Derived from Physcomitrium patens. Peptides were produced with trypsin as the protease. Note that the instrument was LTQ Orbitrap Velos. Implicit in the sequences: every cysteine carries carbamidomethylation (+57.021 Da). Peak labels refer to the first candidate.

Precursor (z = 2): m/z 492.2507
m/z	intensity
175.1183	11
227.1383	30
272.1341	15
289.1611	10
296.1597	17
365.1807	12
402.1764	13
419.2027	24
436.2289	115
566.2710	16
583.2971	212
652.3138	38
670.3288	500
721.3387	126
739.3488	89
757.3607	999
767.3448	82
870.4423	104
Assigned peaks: y1 = 175.1183, b2 = 227.1383, y2-17 = 272.1341, y2 = 289.1611, b3-18 = 296.1597, y3-17 = 419.2027, y3 = 436.2289, y4-17 = 566.2710, y4 = 583.2971, y5-18 = 652.3138, y5 = 670.3288, y6-18 = 739.3488, y6 = 757.3607, y7 = 870.4423
Peptide: [Acetyl]-ALSSFFNR
ID confidence: 99%
PTMs: acetylation on the N-terminus
Calculated monoisotopic mass: 982.4872 Da
Precursor mass error: -0.4 ppm
Explained intensity: 90%
Backbone bonds with an ion: 7 of 7
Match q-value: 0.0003
Source protein: SHSP domain-containing protein (LOC112293238, A9TAL4)
Residues: 2-9
Species: Physcomitrium patens